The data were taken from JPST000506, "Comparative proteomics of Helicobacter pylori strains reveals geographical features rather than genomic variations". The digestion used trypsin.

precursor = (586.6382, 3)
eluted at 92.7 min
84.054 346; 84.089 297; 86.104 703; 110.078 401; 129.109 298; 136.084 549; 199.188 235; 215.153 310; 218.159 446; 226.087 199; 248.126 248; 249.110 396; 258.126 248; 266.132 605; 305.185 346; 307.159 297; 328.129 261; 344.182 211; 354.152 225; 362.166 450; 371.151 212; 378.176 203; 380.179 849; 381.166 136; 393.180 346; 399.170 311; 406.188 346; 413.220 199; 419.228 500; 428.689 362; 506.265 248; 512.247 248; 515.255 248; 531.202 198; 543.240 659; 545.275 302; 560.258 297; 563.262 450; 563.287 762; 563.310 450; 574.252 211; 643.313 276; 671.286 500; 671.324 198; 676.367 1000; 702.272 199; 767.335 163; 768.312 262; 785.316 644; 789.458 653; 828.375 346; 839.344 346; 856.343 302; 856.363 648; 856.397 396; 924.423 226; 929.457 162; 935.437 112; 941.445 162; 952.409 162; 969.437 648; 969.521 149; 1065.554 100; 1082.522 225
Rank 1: HQNYQNALILGSGGSAK
Est. probability: 0.99
PTMs: none | Calculated mass: 1756.8856 Da | Precursor mass error: +4.0 ppm | Share of listed intensity explained: 41% | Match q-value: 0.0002 | Precursor neutral mass: 1756.893 Da | Order not shown by the fragments: H1-Q2, N3-Y4, S15-K17
Fragment assignments: {"b2": 266.13, "y3": 305.19, "b3-H2O": 362.17, "b6++": 393.18, "y5": 419.23, "b7++": 428.69, "y6": 506.27, "b4": 543.24, "y7-H2O": 545.28, "y7": 563.29, "b5": 671.29, "y8": 676.37, "b6-H2O": 767.34, "b6-NH3": 768.31, "y9": 789.46, "b7-NH3": 839.34, "b7": 856.36, "b8-NH3": 952.41, "b8": 969.44, "b9": 1082.52}